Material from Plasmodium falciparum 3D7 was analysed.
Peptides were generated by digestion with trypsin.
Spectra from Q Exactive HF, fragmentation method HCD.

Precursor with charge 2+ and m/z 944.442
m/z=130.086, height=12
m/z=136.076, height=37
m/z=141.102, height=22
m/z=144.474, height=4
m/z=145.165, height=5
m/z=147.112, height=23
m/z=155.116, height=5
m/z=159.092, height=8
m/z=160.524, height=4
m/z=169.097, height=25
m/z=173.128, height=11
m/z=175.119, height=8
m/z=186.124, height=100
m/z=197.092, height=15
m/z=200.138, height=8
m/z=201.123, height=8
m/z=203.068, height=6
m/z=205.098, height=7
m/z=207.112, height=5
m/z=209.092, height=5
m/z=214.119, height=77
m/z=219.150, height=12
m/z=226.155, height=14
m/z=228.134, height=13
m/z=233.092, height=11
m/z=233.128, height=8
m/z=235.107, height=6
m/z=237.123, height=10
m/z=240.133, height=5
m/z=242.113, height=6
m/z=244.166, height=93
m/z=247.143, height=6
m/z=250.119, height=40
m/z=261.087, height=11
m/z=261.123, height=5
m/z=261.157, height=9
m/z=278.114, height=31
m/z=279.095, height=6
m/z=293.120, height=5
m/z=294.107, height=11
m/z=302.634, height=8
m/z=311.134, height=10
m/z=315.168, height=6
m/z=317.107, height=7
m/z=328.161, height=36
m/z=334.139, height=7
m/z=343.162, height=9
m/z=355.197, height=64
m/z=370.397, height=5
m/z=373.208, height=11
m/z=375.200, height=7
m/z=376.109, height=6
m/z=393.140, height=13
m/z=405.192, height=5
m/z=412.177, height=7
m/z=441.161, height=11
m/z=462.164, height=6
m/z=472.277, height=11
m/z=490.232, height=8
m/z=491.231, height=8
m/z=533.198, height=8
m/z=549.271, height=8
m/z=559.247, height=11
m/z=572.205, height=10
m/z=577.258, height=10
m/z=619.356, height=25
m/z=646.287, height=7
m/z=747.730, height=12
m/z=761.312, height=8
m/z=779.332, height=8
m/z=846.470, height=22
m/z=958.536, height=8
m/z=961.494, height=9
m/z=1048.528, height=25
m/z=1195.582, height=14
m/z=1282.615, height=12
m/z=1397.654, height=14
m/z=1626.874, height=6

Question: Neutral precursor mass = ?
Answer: It is 1886.869 Da, since (m/z − 1.00728) × 2 gives that value.

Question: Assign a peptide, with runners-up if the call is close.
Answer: NVNYDSFSDGGIFVEPK (near certain)

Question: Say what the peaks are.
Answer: 147.112 (y_1); 244.166 (y_2); 373.208 (y_3); 472.277 (y_4); 846.470 (y_8); 961.494 (y_9); 1048.528 (y_10); 1282.615 (y_12); 1397.654 (y_13); 214.119 (b_2); 328.161 (b_3); 130.086 (y_1-NH3); 226.155 (y_2-H2O); 355.197 (y_3-H2O); 197.092 (b_2-NH3); 311.134 (b_3-NH3); 186.124 (a_2); 203.068 (internal DS); 207.112 (internal SF-CO); 219.150 (internal FV-CO); 228.134 (internal GGI); 235.107 (internal SF); 247.143 (internal FV); 250.119 (internal NY-CO); 261.157 (internal IF); 278.114 (internal NY); 279.095 (internal YD); 317.107 (internal SDGG); 343.162 (internal DGGI); 375.200 (internal GGIF); 393.140 (internal NYD); 136.076 (Y immonium)

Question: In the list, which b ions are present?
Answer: b2 and b3.

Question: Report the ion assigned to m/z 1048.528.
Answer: The identity of the m/z 1048.528 peak is y_10: the last 10 residues (SDGGIFVEPK), charge 1+.

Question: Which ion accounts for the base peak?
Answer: m/z 186.124 is labelled a_2, which refers to the first 2 residues (NV), charge 1+, minus CO.